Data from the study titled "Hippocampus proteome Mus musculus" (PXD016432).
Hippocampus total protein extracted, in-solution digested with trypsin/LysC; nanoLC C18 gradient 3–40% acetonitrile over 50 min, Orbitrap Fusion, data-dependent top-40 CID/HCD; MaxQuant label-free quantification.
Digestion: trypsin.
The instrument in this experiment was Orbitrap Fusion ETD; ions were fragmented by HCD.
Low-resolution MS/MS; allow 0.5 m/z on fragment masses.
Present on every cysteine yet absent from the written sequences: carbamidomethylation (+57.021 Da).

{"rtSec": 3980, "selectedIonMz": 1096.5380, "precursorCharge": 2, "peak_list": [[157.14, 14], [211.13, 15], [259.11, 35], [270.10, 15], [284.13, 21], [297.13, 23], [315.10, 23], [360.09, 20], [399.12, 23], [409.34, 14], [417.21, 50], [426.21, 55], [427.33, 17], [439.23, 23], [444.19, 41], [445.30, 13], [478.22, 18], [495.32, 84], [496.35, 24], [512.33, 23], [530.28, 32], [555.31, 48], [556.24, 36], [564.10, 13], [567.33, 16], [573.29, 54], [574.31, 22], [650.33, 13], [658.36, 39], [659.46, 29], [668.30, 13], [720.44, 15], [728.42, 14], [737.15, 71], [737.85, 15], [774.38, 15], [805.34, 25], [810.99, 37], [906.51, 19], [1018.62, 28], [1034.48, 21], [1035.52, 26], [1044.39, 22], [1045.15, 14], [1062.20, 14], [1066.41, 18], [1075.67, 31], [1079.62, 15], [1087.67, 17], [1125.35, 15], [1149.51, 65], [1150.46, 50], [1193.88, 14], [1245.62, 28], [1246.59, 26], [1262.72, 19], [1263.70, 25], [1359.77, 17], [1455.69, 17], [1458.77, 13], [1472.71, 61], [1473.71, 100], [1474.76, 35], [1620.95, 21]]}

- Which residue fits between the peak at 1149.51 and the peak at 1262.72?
  The peaks are 113.21 apart, matching leucine or isoleucine (L/I) with residue mass 113.08.

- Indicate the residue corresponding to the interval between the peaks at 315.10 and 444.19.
  The difference is 129.09, which corresponds to glutamate (E), residue mass 129.04.

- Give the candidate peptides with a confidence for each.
    (carb)-LGTEEFPLIDQTFYPNHK: highly likely, 85%

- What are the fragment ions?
  * 284.13 = y2+
* 495.32 = y4+
* 658.36 = y5+
* 805.34 = y6+
* 906.51 = y7+
* 1034.48 = y8+
* 1149.51 = y9+
* 1262.72 = y10+
* 1472.71 = y12+
* 737.15 = y12++
* 1018.62 = y17++
* 157.14 = b1+
* 315.10 = b3+
* 444.19 = b4+
* 573.29 = b5+
* 720.44 = b6+
* 478.22 = y4-NH3+
* 1245.62 = y10-NH3+
* 1455.69 = y12-NH3+
* 297.13 = b3-H2O+
* 426.21 = b4-H2O+
* 555.31 = b5-H2O+
* 1087.67 = precursor-H2O++
* 427.33 = b4-H2O+ 13C
* 445.30 = b4+ 13C
* 496.35 = y4+ 13C
* 574.31 = b5+ 13C
* 1150.46 = y9+ 13C
* 1246.59 = y10-NH3+ 13C

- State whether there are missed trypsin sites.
  Zero missed sites.